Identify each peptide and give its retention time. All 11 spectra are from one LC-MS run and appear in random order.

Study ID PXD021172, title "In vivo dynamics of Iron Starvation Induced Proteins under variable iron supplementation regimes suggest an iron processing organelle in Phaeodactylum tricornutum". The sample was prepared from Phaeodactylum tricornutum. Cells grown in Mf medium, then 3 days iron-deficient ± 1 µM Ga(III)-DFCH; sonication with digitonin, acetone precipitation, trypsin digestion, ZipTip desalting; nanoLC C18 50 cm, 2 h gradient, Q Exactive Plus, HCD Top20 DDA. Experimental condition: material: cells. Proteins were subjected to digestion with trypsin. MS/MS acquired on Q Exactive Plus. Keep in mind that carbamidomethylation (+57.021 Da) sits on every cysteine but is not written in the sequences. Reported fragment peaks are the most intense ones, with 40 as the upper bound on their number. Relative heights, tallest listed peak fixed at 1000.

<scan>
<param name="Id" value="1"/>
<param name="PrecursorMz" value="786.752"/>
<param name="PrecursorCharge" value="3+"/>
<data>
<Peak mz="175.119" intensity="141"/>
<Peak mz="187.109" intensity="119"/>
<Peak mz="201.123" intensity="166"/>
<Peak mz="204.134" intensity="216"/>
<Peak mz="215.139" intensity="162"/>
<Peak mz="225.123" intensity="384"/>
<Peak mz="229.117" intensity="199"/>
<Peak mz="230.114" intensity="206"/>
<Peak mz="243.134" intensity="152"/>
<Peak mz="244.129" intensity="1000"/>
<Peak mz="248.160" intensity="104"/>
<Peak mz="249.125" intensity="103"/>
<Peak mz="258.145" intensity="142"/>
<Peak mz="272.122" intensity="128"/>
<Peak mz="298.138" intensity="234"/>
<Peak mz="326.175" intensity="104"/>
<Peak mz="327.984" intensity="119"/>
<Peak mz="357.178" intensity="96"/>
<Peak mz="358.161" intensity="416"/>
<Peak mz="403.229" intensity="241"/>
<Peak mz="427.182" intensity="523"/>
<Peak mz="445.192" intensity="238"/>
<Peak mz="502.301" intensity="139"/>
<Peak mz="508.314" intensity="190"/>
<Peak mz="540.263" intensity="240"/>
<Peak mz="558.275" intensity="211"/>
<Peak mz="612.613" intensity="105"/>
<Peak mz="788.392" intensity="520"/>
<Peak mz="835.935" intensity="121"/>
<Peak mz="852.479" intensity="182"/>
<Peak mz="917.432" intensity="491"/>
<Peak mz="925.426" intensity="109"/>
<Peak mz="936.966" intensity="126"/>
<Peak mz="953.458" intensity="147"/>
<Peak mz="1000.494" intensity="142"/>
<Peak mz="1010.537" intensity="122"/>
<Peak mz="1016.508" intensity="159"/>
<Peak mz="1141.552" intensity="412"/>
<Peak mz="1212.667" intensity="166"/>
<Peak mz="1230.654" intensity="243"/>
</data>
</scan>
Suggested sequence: [+42.0106]-SLDSLLSELKTLVENGDVAQGK (99%)
Ion assignments:
y2-NH3: 187.109
internal-SL: 201.123
y2: 204.134
a2: 215.139
b2-H2O: 225.123
internal-LD: 229.117
b2: 243.134
internal-GDV: 272.122
b3: 358.161
y4: 403.229
b4-H2O: 427.182
b4: 445.192
y5: 502.301
b5-H2O: 540.263
b5: 558.275
y8: 788.392
y16-NH3 2+: 835.935
y9: 917.432
y10: 1016.508
RT: 104.6 min

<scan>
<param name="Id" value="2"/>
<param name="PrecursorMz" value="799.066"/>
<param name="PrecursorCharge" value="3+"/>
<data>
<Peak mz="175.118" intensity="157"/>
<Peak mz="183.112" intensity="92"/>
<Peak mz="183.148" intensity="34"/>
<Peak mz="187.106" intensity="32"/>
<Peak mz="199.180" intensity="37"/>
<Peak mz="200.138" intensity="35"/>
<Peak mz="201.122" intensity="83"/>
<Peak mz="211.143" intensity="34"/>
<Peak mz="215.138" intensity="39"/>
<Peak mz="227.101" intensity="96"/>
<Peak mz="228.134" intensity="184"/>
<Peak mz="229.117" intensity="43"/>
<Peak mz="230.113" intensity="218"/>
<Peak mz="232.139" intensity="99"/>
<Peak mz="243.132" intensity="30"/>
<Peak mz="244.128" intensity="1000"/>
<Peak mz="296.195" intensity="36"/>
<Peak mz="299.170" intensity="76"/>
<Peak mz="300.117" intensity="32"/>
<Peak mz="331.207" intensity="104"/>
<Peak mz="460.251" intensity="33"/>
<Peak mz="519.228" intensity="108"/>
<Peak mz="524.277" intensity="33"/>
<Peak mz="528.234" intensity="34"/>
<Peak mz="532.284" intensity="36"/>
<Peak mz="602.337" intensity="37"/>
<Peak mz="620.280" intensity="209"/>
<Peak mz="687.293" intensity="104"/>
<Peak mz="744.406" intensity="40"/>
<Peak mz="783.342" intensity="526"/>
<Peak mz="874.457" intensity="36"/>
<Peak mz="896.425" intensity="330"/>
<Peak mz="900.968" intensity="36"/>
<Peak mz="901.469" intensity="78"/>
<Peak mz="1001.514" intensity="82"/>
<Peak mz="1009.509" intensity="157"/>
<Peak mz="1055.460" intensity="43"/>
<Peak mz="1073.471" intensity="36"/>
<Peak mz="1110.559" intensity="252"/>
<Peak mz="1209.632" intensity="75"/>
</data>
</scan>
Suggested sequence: LNADGTDPTTSLVTLLYCEVGR (99%)
Ion assignments:
y1: 175.118
internal-SL-H2O: 183.112
a2: 200.138
internal-SL: 201.122
internal-TL: 215.138
b2: 228.134
internal-EV: 229.117
y2: 232.139
b3: 299.170
y3: 331.207
y4: 460.251
y5: 620.280
b7: 687.293
y6: 783.342
y7: 896.425
y8: 1009.509
b11-H2O: 1055.460
b11: 1073.471
y9: 1110.559
y10: 1209.632
RT: 87.0 min

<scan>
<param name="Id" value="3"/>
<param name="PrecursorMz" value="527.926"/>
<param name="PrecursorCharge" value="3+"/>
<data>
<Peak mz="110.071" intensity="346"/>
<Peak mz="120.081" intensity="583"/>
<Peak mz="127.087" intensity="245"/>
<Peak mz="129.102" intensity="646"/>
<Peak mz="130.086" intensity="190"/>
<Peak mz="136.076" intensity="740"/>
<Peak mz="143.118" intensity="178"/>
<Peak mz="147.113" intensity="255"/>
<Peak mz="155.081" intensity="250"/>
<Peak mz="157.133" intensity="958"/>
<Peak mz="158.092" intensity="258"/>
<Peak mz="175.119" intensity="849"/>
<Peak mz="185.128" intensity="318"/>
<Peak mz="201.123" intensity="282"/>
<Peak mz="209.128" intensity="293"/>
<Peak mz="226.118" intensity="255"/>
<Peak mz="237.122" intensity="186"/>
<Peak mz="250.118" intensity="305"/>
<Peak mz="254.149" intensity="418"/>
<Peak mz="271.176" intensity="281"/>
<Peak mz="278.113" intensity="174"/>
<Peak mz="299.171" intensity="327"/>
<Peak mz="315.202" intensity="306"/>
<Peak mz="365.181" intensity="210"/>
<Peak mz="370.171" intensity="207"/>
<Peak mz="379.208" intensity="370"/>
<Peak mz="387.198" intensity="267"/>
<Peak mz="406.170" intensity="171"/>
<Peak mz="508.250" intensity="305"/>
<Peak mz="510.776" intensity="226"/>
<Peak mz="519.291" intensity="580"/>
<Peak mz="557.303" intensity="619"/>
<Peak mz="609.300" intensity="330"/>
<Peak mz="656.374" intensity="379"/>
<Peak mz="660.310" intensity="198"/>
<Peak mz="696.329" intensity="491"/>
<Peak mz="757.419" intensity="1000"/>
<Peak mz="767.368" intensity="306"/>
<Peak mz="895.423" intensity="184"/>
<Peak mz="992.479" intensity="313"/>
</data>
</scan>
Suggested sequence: AINYQPGAASTEFGR (99%)
Ion assignments:
Imm-F: 120.081
internal-PG-CO: 127.087
Imm-Y: 136.076
internal-PG: 155.081
a2: 157.133
y1-NH3: 158.092
y1: 175.119
b2: 185.128
internal-QP: 226.118
internal-NY-CO: 250.118
a3: 271.176
internal-NY: 278.113
b3: 299.171
y3: 379.208
internal-NYQ: 406.170
y4: 508.250
y5: 609.300
y6: 696.329
y7: 767.368
y9: 895.423
y10: 992.479
RT: 38.1 min

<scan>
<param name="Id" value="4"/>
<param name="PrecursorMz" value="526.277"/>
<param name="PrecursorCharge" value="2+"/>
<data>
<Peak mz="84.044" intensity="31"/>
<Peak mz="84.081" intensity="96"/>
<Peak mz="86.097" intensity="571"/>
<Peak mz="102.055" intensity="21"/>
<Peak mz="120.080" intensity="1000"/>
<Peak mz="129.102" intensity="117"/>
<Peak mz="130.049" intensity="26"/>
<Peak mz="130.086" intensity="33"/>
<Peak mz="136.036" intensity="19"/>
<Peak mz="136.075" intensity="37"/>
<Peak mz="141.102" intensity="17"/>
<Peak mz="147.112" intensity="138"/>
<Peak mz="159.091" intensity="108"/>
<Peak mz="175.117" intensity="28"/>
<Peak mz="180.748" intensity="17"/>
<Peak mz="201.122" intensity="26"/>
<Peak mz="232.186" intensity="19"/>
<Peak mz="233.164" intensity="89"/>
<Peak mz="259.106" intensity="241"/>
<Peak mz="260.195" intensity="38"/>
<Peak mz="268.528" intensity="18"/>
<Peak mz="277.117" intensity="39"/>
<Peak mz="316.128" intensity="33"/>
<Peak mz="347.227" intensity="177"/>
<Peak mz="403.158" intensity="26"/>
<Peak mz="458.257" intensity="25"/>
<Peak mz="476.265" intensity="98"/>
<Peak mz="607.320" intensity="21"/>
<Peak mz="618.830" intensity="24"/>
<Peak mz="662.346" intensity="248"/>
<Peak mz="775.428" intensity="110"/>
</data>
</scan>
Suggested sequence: [+42.0106]-SFLWESLK (99%)
Ion assignments:
Imm-E-H2O: 84.044
Imm-K-NH3: 84.081
Imm-L/I: 86.097
a1: 102.055
Imm-F: 120.080
y1-H2O: 129.102
b1: 130.049
y1-NH3: 130.086
y1: 147.112
Imm-W: 159.091
internal-SL: 201.122
b2-H2O: 259.106
y2: 260.195
b2: 277.117
internal-WE: 316.128
y3: 347.227
internal-WES: 403.158
y4-H2O: 458.257
y4: 476.265
y5: 662.346
y6: 775.428
RT: 85.0 min

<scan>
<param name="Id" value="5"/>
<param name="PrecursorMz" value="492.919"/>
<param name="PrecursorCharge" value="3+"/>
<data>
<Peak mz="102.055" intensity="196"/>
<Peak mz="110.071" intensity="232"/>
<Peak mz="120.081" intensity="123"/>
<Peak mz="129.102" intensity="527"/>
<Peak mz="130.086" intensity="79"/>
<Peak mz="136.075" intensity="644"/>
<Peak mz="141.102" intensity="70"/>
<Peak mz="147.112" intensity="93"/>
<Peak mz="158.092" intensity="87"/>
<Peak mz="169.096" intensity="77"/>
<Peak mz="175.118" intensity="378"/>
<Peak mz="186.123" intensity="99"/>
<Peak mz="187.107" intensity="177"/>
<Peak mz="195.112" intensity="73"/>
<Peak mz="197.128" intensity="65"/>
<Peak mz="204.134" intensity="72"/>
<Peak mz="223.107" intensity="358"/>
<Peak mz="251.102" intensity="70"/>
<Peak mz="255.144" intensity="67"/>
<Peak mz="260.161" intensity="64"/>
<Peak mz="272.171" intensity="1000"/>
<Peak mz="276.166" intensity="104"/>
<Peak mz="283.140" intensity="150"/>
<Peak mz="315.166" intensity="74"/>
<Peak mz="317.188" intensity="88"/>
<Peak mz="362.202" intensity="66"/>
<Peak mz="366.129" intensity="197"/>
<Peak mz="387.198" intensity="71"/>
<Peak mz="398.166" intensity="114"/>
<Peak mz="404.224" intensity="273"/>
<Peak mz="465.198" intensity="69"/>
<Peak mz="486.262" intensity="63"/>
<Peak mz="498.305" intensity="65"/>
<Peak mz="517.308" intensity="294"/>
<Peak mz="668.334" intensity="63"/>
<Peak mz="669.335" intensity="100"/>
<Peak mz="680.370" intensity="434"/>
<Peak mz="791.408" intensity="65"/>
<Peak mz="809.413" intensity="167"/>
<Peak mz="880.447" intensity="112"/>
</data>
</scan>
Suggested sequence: GKEPGQAEYLQTR (99%)
Ion assignments:
Imm-E: 102.055
Imm-Y: 136.075
y1-NH3: 158.092
b2-NH3: 169.096
y1: 175.118
b2: 186.123
y2: 276.166
internal-PGQ: 283.140
b3: 315.166
y3-NH3: 387.198
y3: 404.224
y4: 517.308
b7: 668.334
y5: 680.370
y6-H2O: 791.408
y6: 809.413
y7: 880.447
RT: 18.7 min

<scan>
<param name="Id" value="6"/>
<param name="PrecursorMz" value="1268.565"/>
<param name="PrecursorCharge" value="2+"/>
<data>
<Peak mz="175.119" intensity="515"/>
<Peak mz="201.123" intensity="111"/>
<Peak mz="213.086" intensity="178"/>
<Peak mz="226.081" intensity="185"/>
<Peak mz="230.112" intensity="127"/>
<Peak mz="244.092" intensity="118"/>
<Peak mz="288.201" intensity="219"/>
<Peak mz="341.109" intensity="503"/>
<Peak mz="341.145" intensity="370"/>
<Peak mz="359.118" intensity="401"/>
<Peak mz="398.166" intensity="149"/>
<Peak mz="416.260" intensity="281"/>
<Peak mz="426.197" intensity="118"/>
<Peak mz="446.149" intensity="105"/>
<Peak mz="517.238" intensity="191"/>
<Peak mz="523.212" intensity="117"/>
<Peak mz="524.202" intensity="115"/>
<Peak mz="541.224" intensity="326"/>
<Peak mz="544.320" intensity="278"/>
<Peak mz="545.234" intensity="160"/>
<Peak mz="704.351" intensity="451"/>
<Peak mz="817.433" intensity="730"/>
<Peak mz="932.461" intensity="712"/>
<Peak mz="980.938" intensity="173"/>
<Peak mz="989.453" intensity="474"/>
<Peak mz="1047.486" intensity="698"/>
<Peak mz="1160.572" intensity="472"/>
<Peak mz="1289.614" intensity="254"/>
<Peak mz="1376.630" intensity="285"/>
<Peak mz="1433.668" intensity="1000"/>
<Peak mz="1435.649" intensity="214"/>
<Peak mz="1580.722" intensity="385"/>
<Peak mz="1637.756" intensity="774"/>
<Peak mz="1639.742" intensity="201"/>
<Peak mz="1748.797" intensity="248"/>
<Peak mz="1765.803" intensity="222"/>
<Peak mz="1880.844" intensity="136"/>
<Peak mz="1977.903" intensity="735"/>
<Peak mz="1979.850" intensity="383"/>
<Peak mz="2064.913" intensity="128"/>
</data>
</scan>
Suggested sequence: ENDLSPDQGFGSEIDDLCQQIR (99%)
Ion assignments:
y1: 175.119
internal-LS: 201.123
internal-PD: 213.086
b2-H2O: 226.081
b2: 244.092
y2: 288.201
b3-H2O: 341.109
internal-PDQ: 341.145
b3: 359.118
internal-PDQG: 398.166
y3: 416.260
b5-H2O: 541.224
y4: 544.320
internal-PDQGF: 545.234
y5: 704.351
y6: 817.433
y7: 932.461
y17-NH3 2+: 980.938
y17 2+: 989.453
y8: 1047.486
y9: 1160.572
y10: 1289.614
y11: 1376.630
y12: 1433.668
y13: 1580.722
y14: 1637.756
y15-NH3: 1748.797
y15: 1765.803
y16: 1880.844
y17: 1977.903
y18: 2064.913
RT: 68.0 min

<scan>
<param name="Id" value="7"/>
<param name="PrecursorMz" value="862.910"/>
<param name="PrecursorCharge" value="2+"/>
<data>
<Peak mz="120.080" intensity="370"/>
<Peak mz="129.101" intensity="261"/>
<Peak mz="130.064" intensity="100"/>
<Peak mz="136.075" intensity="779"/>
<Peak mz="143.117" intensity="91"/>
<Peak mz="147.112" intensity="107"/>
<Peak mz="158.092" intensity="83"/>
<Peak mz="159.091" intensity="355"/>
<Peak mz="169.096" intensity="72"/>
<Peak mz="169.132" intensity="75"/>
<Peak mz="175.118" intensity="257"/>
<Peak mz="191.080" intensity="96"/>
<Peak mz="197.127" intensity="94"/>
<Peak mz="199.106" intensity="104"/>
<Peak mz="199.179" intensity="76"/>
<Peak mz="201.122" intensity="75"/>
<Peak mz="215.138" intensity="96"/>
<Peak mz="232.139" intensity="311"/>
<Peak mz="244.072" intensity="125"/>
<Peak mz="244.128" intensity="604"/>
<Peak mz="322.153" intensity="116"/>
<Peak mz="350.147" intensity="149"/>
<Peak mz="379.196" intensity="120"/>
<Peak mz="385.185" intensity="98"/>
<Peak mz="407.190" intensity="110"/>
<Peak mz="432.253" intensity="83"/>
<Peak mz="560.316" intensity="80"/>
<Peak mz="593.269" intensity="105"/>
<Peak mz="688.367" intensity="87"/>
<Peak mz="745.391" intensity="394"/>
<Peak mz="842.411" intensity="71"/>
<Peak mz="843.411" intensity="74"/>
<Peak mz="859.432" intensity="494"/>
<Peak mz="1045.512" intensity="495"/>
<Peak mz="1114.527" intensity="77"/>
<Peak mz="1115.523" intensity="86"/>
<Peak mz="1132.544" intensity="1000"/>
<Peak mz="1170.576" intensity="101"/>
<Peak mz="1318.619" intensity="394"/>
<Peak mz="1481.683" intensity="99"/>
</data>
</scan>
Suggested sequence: SGVYWSWNGGAQTVGR (99%)
Ion assignments:
Imm-Y: 136.075
y1-NH3: 158.092
Imm-W: 159.091
y1: 175.118
internal-TV: 201.122
y2: 232.139
b3: 244.128
internal-YW-CO: 322.153
internal-YW: 350.147
a4: 379.196
b4: 407.190
y4: 432.253
y5: 560.316
b5: 593.269
y7: 688.367
y8: 745.391
y9-NH3: 842.411
y9-NH3 13C: 843.411
y9: 859.432
y10: 1045.512
y11-H2O: 1114.527
y11-NH3: 1115.523
y11: 1132.544
y12: 1318.619
y13: 1481.683
RT: 53.5 min

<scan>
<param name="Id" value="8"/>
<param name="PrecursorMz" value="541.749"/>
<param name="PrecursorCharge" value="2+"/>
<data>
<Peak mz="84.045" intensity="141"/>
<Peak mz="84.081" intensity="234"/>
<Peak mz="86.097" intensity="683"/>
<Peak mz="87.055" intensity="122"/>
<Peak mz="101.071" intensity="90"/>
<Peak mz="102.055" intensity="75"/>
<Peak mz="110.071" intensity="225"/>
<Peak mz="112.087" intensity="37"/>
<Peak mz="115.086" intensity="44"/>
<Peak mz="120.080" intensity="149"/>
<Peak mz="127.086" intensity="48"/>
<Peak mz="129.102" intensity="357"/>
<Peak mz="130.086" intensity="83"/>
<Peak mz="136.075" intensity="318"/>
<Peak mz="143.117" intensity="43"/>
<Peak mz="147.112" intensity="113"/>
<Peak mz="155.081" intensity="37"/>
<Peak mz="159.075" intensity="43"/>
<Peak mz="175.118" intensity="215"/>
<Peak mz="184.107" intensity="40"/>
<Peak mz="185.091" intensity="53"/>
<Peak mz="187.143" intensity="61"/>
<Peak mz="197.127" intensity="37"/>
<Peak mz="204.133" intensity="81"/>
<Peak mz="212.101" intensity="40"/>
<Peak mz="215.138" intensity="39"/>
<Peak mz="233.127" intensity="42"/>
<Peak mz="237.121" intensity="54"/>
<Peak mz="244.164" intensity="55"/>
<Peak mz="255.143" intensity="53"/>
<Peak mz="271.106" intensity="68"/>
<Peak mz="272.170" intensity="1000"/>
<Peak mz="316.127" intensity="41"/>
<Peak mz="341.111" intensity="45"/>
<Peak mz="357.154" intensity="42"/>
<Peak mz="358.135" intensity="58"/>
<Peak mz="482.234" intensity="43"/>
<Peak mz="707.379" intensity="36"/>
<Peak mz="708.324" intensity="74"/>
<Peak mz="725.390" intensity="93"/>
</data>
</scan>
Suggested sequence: NPYGTYDPR (95%)
Ion assignments:
a1: 87.055
Imm-R-NH3: 112.087
Imm-Y: 136.075
y1: 175.118
a2: 184.107
b2: 212.101
y2-NH3: 255.143
y2: 272.170
b3-H2O: 357.154
b3-NH3: 358.135
y6: 708.324
RT: 24.2 min

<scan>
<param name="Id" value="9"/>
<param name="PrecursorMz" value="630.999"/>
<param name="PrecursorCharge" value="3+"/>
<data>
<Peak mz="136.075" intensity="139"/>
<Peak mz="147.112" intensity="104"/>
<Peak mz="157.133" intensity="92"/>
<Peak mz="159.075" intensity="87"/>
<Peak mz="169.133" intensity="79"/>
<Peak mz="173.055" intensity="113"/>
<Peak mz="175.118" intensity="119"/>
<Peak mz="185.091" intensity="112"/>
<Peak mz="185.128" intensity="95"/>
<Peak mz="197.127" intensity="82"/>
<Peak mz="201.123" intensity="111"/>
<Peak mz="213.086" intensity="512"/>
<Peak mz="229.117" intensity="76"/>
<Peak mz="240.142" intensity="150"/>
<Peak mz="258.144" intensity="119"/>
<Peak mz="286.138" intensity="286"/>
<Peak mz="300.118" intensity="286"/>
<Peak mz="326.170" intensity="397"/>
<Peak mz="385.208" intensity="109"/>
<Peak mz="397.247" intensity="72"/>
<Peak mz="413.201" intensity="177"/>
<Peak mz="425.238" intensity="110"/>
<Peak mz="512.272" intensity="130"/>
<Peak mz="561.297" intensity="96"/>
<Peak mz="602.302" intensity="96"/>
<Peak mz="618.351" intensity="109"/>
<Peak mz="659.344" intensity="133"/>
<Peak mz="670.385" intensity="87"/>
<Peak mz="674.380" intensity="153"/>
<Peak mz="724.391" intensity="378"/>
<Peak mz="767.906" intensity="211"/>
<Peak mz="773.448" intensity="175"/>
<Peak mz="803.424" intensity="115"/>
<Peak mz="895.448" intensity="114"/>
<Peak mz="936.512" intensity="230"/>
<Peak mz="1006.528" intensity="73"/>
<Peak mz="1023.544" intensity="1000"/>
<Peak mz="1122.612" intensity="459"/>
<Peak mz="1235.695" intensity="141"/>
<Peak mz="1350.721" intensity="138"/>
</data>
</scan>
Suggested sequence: GDIASPDLVSYVLREEK (99%)
Ion assignments:
Imm-Y: 136.075
y1: 147.112
internal-IA-CO: 157.133
internal-AS: 159.075
b2: 173.055
internal-SP: 185.091
internal-IA: 185.128
internal-DI-CO: 201.123
internal-PD: 213.086
internal-DI: 229.117
a3: 258.144
b3: 286.138
internal-SPD: 300.118
internal-PDL: 326.170
internal-SPDL: 413.201
internal-PDLV: 425.238
y8 2+: 512.272
y4: 561.297
y10 2+: 618.351
y5: 674.380
y12 2+: 724.391
y13 2+: 767.906
y6: 773.448
y14 2+: 803.424
y7: 936.512
y8: 1023.544
y9: 1122.612
y10: 1235.695
y11: 1350.721
RT: 61.9 min

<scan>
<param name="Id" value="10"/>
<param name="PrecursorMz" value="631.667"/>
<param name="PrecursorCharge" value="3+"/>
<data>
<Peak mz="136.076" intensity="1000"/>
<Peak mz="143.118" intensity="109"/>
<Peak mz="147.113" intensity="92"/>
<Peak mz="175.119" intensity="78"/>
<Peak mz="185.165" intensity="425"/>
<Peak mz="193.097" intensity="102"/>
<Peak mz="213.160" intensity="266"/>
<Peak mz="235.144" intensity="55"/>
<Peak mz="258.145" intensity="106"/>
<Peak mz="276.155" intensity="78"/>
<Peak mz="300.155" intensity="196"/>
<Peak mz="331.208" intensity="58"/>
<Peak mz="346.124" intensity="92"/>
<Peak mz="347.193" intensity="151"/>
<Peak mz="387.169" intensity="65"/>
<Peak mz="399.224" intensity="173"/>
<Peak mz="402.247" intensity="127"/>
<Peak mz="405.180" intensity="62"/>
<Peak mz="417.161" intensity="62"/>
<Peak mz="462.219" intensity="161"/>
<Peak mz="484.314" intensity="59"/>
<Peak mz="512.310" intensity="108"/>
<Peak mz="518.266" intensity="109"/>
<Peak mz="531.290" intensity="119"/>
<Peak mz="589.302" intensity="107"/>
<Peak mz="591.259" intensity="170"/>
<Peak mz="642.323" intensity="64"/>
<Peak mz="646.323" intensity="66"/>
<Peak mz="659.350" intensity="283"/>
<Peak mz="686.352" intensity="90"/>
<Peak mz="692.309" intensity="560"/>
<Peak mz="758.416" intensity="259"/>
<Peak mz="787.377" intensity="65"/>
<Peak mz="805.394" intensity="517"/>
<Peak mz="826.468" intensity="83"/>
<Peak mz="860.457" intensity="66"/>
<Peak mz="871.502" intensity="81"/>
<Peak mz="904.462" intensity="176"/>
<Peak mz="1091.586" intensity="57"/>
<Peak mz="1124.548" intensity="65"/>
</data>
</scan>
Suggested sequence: VLADIVSAGYVLTEDAEK (99%)
Ion assignments:
Imm-Y: 136.076
y1: 147.113
a2: 185.165
b2: 213.160
y2-H2O: 258.145
y2: 276.155
internal-LAD: 300.155
internal-TED: 346.124
y3: 347.193
b4: 399.224
internal-TEDA: 417.161
y4: 462.219
a5: 484.314
b5: 512.310
y5: 591.259
y6: 692.309
y7-H2O: 787.377
y7: 805.394
b9: 826.468
y8: 904.462
y10: 1124.548
RT: 71.4 min

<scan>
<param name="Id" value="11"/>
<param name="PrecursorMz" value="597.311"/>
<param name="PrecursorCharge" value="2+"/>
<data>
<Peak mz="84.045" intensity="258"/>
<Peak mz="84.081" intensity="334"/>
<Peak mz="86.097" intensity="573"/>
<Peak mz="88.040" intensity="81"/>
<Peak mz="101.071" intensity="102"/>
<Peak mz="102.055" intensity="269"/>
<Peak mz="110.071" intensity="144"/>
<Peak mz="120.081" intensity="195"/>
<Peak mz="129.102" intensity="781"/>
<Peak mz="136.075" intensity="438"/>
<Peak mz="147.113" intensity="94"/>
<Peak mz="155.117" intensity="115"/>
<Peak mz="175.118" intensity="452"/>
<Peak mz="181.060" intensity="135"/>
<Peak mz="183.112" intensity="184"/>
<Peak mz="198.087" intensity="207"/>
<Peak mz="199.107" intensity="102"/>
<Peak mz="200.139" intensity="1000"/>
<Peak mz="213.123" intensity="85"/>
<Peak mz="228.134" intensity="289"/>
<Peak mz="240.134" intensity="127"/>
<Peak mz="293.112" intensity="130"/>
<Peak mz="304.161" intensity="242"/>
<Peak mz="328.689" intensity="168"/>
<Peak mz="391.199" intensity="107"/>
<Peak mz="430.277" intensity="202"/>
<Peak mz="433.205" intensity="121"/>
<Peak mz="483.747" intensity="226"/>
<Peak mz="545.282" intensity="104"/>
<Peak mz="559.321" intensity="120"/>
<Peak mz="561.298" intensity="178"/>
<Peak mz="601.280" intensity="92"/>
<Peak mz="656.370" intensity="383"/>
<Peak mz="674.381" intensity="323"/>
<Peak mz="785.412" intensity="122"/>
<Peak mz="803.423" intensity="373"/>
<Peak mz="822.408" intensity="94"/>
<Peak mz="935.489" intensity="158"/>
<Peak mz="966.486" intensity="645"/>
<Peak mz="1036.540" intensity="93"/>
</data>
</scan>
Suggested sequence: NLYELKEER (99%)
Ion assignments:
Imm-E-H2O: 84.045
Imm-K-NH3: 84.081
Imm-L/I: 86.097
Imm-E: 102.055
Imm-Y: 136.075
y1: 175.118
a2: 200.139
b2: 228.134
internal-YE: 293.112
y2: 304.161
y5-H2O 2+: 328.689
b3: 391.199
y3: 433.205
y7 2+: 483.747
y4: 561.298
y5-H2O: 656.370
y5: 674.381
y6-H2O: 785.412
y6: 803.423
y7: 966.486
RT: 23.4 min